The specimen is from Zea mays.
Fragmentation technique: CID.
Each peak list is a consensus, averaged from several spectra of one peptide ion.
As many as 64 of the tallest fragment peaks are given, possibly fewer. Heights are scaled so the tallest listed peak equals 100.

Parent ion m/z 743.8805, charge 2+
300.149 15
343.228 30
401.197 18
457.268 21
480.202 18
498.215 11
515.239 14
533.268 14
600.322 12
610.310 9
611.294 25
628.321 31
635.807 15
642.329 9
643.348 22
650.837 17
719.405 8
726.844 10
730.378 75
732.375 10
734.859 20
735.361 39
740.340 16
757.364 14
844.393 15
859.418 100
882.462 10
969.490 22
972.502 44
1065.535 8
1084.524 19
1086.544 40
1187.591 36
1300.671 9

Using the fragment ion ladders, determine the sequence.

For the precursor at m/z 743.8805 in charge state 2+, the neutral mass is 1485.746 Da.

Series: y; read from: C-terminus; start: water plus a proton (19.018):
y? 343.228: +324.210 = a stretch that the mass alone does not identify
y? 457.268: +114.040 = N
y? 643.348: +186.080 = W
y? 730.378: +87.030 = S
y? 859.418: +129.040 = E
y? 972.502: +113.084 = L/I
y? 1086.544: +114.042 = N
y? 1187.591: +101.047 = T
y? 1300.671: +113.080 = L/I
How far from the last y ion to MH+? 186.08 = a gap that fits W, or A + D, or E + G, or S + V (order open)

b-ion series, N-terminus onward, starting at 1.007 (a proton):
b? 300.149: +299.142 = a stretch that the mass alone does not identify
b? 401.197: +101.048 = T
b? 515.239: +114.042 = N
b? 628.321: +113.082 = L/I
b? 757.364: +129.043 = E
b? 844.393: +87.029 = S

Reading, N- to C-terminus: [186.08]LTNLESWN[324.210] (unresolved stretches are given as masses). I and L are not distinguished.

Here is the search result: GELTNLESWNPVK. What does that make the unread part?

Gap 186.08 -> GE (186.064)
Gap 324.210 -> PVK (324.216)
Whole peptide: calculated 1485.746 Da, measured 1485.746.

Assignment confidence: secure
Peak labels: 300.149 b3, 343.228 y3, 401.197 b4, 457.268 y4, 498.215 b5-NH3, 515.239 b5, 600.322 a6, 610.310 b6-H2O, 611.294 b6-NH3, 628.321 b6, 642.329 y11-NH3(2+), 643.348 y5, 650.837 y11(2+), 730.378 y6, 734.859 p-H2O(2+), 735.361 p-NH3(2+), 740.340 b7-NH3, 757.364 b7, 844.393 b8, 859.418 y7, 972.502 y8, 1086.544 y9, 1187.591 y10, 1300.671 y11